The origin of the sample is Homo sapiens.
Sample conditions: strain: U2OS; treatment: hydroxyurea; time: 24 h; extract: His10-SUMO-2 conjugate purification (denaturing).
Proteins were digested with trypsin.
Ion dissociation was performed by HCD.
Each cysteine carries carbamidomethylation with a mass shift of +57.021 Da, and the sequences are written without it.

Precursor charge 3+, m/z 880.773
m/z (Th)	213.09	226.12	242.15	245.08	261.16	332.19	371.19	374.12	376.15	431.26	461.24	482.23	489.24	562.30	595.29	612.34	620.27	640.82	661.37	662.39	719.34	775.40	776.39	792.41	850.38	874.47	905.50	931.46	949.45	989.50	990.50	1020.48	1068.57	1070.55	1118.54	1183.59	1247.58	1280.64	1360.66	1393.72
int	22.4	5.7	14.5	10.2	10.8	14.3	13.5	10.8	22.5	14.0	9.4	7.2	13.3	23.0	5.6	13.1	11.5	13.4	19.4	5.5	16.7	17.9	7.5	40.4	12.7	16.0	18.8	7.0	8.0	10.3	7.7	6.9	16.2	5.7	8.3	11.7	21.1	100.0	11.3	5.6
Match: LQELGAYVDEELPDYIMVMVANK, 99%
Molecular formula: C118H186N26O38S2
Calculated monoisotopic mass: 2639.2863 Da
Intensity explained: 85%
Source protein: Zinc finger CCCH domain-containing protein 14 (ZC3H14, Q6PJT7)
Position in protein: 19-41
Taxon: Homo sapiens
Measured neutral mass: 2639.297 Da
Fragment ions:
- y2, 261.16
- y3, 332.19
- y4, 431.26
- y5, 562.30
- y6, 661.37
- y7, 792.41
- y8, 905.50
- y9, 1068.57
- y10, 1183.59
- y11, 1280.64
- y11++, 640.82
- y12, 1393.72
- b2, 242.15
- b3, 371.19
- b6, 612.34
- b7, 775.40
- b8, 874.47
- b9, 989.50
- b10, 1118.54
- b11, 1247.58
- b12, 1360.66
- int. PD, 213.09
- int. DE, 245.08
- int. DEE, 374.12
- int. PDY, 376.15
- int. LPDY, 489.24
- int. PDYIM, 620.27
- int. PDYIMV, 719.34